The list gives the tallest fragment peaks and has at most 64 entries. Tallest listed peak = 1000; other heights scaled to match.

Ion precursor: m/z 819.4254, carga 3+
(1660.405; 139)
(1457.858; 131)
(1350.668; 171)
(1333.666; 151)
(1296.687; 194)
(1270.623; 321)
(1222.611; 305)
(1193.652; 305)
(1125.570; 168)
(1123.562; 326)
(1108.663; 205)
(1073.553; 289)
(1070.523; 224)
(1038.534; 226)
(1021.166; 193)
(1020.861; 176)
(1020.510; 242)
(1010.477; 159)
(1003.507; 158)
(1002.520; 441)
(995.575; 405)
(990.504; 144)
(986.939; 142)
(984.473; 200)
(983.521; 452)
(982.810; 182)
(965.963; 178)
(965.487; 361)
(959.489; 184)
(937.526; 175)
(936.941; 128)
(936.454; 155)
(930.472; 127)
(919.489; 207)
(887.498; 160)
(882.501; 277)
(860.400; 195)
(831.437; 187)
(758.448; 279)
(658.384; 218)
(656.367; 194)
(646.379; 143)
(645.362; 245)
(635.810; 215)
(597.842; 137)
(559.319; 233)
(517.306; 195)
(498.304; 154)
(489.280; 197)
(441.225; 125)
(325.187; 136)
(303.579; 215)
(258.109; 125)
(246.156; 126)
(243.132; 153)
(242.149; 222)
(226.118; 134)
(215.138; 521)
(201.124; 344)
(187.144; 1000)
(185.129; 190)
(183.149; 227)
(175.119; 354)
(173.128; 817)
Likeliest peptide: ELC(+71.04)TQHQVLFIADEIQTGLAR
Conf.: confident, 99%
PTMs: propionamide on C3
Elemental formula: C107H174N30O34S
Bond coverage: 12 of 20
Observed mass: 2455.254 Da
Fragment assignments:
* 175.119 = y1
* 215.138 = a2
* 242.149 = internal GLA
* 243.132 = b2
* 246.156 = y2
* 517.306 = y5
* 635.810 = b10^2
* 645.362 = y6
* 758.448 = y7
* 887.498 = y8
* 1002.520 = y9
* 1010.477 = b8
* 1073.553 = y10
* 1123.562 = b9
* 1270.623 = b10

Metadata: The specimen is from Bos taurus. Sample details: strain: German Holstein; material: kidney cortex and medulla; medium: total mixed ration, 15% crude protein. Peptides were produced with trypsin as the protease. The measurements were made on Q Exactive HF.